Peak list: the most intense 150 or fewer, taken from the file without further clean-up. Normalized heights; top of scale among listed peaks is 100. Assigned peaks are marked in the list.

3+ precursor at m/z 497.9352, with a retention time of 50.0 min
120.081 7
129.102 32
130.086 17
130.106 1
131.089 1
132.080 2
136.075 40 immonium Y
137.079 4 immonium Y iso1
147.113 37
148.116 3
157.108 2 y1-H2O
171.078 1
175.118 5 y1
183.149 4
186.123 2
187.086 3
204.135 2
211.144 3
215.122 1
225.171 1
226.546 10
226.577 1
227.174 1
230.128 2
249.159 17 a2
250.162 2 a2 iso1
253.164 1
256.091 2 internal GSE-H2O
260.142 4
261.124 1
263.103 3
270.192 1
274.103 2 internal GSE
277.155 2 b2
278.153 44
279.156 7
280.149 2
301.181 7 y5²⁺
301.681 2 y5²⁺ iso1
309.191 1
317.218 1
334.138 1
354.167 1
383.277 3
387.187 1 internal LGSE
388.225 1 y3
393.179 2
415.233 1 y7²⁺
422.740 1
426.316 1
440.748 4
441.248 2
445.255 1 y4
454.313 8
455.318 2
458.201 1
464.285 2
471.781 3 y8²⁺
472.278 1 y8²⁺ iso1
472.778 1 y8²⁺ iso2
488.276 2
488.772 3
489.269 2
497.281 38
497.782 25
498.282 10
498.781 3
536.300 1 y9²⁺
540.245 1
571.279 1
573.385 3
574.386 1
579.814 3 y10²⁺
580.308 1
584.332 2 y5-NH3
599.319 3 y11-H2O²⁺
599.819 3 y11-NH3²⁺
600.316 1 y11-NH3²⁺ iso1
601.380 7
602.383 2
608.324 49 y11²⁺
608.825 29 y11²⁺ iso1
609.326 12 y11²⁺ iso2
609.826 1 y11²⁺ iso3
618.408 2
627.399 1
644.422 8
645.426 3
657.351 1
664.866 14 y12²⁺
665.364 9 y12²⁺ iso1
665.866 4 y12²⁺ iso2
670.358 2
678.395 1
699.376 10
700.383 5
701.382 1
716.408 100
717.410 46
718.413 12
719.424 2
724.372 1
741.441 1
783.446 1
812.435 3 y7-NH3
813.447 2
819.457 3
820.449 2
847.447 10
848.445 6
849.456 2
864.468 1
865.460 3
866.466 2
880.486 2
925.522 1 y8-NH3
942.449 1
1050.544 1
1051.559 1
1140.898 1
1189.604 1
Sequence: YLGSELIDRGNVR (secure)
Modified residues: none; Calculated monoisotopic mass: 1490.7841 Da; Matched intensity: 29%; Cleavages seen: 10 of 12; Protein's organism: Fervidobacterium pennivorans; Precursor neutral mass: 1490.784 Da
Likely interfering peptide: RLLAFDMK (2+, m/z 497.28): y1 147.11, b2 270.19, y2 278.15, b3 383.28, y3 393.18, b4 454.31, y4 540.25, b5 601.38, b6 716.41, y6 724.37, b7 847.45

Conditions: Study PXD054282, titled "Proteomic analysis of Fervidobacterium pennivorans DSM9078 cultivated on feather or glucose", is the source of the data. In terms of species, the sample is from Fervidobacterium pennivorans DSM 9078. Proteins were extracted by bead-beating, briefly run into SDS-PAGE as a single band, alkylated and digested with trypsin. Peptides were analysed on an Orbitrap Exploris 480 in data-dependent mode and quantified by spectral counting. Experimental condition: strain: DSM 9078; genome: CP003260. The digesting enzyme was trypsin. The peptides were measured on Orbitrap Exploris 480.